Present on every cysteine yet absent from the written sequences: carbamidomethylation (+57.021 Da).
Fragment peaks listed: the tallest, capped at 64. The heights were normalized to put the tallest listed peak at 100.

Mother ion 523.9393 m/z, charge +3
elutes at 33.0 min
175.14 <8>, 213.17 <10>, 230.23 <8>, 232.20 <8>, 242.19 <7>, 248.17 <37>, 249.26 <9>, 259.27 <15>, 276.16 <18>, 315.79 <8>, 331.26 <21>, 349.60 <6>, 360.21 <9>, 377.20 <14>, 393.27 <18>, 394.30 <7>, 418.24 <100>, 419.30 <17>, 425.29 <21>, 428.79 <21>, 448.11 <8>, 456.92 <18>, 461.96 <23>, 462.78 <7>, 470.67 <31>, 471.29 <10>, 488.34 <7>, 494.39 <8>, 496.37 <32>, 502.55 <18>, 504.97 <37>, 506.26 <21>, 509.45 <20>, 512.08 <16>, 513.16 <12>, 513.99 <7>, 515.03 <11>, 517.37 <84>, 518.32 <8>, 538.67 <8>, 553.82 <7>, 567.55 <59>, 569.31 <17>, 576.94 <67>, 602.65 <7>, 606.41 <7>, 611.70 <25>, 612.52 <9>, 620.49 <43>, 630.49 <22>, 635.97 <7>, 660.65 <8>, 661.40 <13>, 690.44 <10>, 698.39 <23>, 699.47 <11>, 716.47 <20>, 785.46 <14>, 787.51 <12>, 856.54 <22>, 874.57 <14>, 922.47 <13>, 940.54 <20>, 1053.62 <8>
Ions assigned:
| m/z | ion |
|---|---|
| 175.14 | y1 |
| 213.17 | b2-H2O |
| 232.20 | y2 |
| 259.27 | y5++ |
| 315.79 | y6++ |
| 331.26 | y3 |
| 418.24 | y4 |
| 419.30 | y4 iso1 |
| 461.96 | b8-H2O++ |
| 470.67 | b8++ |
| 517.37 | y5 |
| 518.32 | y5 iso1 |
| 576.94 | b10++ |
| 620.49 | b11++ |
| 630.49 | y6 |
| 698.39 | b13++ |
| 922.47 | b8-H2O |
| 940.54 | b8 |
| 1053.62 | b9 |
Call: ETLHCDALLVSVGR (high, 90%)
Modified residues: only the fixed ones; Formula: C66H112N20O22S; Monoisotopic mass: 1568.7981 Da; Mass error: -1.3 ppm; Intensity explained: 44%; Protein match: Dihydrolipoyl dehydrogenase (Q04933); Protein positions: 272-285; Order not fixed by the main ion series: E1-L8

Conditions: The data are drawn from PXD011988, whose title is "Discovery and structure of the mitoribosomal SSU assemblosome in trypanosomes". Sample organism: Trypanosoma brucei brucei TREU927. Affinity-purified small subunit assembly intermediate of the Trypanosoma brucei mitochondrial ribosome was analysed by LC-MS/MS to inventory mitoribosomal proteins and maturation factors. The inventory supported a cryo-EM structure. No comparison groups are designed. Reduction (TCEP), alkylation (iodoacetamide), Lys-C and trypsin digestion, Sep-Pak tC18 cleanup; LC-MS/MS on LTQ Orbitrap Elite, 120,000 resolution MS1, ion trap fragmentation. Conditions of this sample: strain: TREU927; material: affinity-purified mitoribosomal small subunit assembly intermediate. Digestion: trypsin. Spectra from LTQ Orbitrap Elite. MS2 resolution: low (0.5 m/z tolerance).